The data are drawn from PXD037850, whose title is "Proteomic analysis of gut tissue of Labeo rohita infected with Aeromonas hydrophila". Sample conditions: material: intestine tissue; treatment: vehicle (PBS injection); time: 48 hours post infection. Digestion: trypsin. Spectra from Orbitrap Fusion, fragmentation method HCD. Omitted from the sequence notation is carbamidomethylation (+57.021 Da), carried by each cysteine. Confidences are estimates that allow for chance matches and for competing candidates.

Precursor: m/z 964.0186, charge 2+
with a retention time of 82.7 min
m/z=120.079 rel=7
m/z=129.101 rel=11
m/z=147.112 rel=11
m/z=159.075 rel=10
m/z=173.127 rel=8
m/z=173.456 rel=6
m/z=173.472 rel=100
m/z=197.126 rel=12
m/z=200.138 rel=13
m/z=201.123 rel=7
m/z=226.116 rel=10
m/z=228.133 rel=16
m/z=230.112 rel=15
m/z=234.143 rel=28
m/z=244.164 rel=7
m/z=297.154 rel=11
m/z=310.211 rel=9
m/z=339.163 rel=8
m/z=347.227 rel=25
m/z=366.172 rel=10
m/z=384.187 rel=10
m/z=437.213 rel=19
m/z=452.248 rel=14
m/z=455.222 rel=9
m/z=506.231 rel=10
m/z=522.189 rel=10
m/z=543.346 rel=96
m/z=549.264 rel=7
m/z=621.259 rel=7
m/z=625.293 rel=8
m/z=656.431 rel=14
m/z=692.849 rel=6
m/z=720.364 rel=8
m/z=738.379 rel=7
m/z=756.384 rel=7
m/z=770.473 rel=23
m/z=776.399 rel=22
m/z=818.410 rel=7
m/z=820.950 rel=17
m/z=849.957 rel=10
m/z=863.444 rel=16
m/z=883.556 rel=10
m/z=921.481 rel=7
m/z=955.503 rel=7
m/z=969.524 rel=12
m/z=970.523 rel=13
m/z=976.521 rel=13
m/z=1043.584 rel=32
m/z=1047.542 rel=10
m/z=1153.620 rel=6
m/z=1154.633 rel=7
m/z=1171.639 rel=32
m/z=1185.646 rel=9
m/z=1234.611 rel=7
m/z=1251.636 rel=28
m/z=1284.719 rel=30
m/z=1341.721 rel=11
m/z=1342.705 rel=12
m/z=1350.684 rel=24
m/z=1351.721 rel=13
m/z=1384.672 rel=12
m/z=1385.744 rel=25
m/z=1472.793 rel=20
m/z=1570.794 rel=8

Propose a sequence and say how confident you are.
TGAGPASTLQCLNLPVLSK (secure)

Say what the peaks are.
y_5 at 543.346; y_9 at 1043.584; y_10 at 1171.639; y_11 at 1284.719; y_2 at 234.143; y_3 at 347.227; y_7 at 770.473; y_13 at 1472.793; b_6-H2O at 437.213; y_15(2+) at 820.950; internal-LN at 228.133; b_3 at 230.112; y_6 at 656.431; internal-LN-CO at 200.138; internal-PV at 197.126; b_14 at 1384.672; y_1 at 147.112; internal-AGPA at 297.154; y_1-H2O at 129.101; b_5 at 384.187; b_5-H2O at 366.172; b_2 at 159.075; internal-AGP at 226.116; y_8 at 883.556; b_6 at 455.222; internal-LPV at 310.211; internal-LS-CO at 173.127; b_8-H2O at 625.293; prec-NH3(2+) at 955.503; y_10-H2O iso1 at 1154.633; internal-LS at 201.123; b_9 at 756.384; b_9-H2O at 738.379; y_10-H2O at 1153.620

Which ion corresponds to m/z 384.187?
What appears at m/z 384.187 is b_5, namely the first 5 residues (TGAGP), charge 1+.

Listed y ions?
y1, y2, y3, y5, y6, y7, y8, y9, y10, y11, y13 and y15.

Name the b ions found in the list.
b2, b3, b5, b6, b9 and b14.

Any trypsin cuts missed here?
Count: 0.